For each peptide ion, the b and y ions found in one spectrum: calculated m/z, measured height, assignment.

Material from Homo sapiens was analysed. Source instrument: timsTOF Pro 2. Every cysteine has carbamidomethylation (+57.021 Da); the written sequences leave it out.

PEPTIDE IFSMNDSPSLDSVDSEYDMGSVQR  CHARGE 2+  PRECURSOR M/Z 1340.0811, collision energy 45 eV
546.299/100% y_5; 593.275/100% b_5; 677.340/41% y_6; 792.367/44% y_7; 795.334/83% b_7

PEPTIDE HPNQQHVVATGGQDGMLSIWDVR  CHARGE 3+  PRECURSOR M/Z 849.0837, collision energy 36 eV
389.214/82% y_3; 421.207/80% b_7++; 506.260/59% b_9++; 556.783/64% b_10++; 575.294/46% y_4
605.279/48% b_5; 613.805/100% b_12++; 688.378/51% y_5; 763.858/65% b_15++; 775.410/35% y_6
829.379/31% b_16++; 885.921/81% b_17++; 888.494/55% y_7; 1076.556/44% y_9; 1156.066/82% y_21++

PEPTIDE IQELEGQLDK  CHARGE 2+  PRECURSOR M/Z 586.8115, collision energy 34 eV
371.193/56% b_3; 375.224/40% y_3; 503.282/55% y_4; 560.304/100% y_5; 613.319/30% b_5
670.341/21% b_6; 689.346/25% y_6; 802.430/29% y_7; 931.473/43% y_8; 1059.532/37% y_9

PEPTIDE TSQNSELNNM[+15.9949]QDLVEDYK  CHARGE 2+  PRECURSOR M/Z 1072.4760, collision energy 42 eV
425.203/100% y_3; 554.246/59% y_4; 647.263/78% b_6; 653.314/67% y_5; 760.347/62% b_7
881.425/58% y_7; 1384.605/57% y_11; 1497.689/71% y_12

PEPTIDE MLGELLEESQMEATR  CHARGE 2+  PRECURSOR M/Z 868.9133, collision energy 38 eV
276.167/33% y_2; 347.204/42% y_3; 431.196/72% b_4; 544.280/17% b_5; 607.287/100% y_5
657.364/33% b_6; 735.345/46% y_6; 786.407/44% b_7; 822.377/47% y_7; 915.449/59% b_8
951.420/17% y_8; 1080.463/42% y_9; 1193.547/24% y_10; 1306.631/21% y_11; 1492.695/7% y_13